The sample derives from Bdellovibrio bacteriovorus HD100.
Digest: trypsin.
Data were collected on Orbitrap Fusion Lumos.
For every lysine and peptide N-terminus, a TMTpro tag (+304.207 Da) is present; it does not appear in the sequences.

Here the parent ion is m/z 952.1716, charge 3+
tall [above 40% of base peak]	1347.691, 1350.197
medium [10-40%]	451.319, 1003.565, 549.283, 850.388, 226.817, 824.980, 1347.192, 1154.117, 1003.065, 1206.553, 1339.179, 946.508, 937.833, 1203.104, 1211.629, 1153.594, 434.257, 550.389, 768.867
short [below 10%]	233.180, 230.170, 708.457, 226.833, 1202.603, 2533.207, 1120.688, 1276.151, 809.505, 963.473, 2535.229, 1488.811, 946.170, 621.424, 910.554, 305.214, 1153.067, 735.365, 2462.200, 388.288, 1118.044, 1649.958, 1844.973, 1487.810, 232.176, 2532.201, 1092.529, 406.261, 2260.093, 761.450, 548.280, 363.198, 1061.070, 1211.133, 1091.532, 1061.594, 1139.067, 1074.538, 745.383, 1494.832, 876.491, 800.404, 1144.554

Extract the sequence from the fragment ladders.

Neutral precursor mass: 2853.493 Da, from m/z 952.1716 at charge 3+.

Series: y; read from: C-terminus; start: water plus a proton (19.018):
y1 451.319: +432.301 = K(+304.21)
y2 550.389: +99.070 = V
y3 621.424: +71.035 = A
y4 708.457: +87.033 = S
y5 809.505: +101.048 = T
y6 910.554: +101.049 = T
y8 1120.688: +210.134 = possibly L/I + P
Remainder from the last y ion to MH+: 1733.81 = an unassigned stretch

Reading from the N-terminal end, the b series starts at a proton (1.007):
b1 434.257: +433.250 = E with the terminal +304.21
b2 549.283: +115.026 = D
b3 735.365: +186.082 = W
b4 850.388: +115.023 = D
b5 963.473: +113.085 = L/I
b6 1091.532: +128.059 = Q
b7 1206.553: +115.021 = D

Across the two ladders, b 1206.553 to the complement of y 1120.688: 528.27 = an unassigned stretch

The steps fix EDWDLQD[gap 528.27][gap 210.134]TTSAVK, where a mass stands for residues that they leave open. L stands for leucine or isoleucine, which have the same mass.

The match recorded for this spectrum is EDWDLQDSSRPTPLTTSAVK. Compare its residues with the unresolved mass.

Gap 528.27 -> SSRPT (528.266)
Gap 210.134 -> PL (210.137)
Calculated mass 2853.501 Da; observed 2853.493 Da.

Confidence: 99%
Assigned peaks: {"451.319": "y1", "550.389": "y2", "621.424": "y3", "708.457": "y4", "809.505": "y5", "910.554": "y6", "1120.688": "y8", "824.980": "y13++", "1003.065": "y16++", "1211.133": "y19++", "434.257": "b1", "549.283": "b2", "735.365": "b3", "850.388": "b4", "963.473": "b5", "1091.532": "b6", "1206.553": "b7", "768.867": "b10++", "1153.067": "b18++", "1202.603": "b19++", "1144.554": "b18-NH3++", "406.261": "a1", "946.170": "precursor-H2O+++", "305.214": "whole tag", "946.508": "precursor-H2O+++ 13C", "1003.565": "y16++ 13C", "1092.529": "b6 13C", "1203.104": "b19++ 13C"}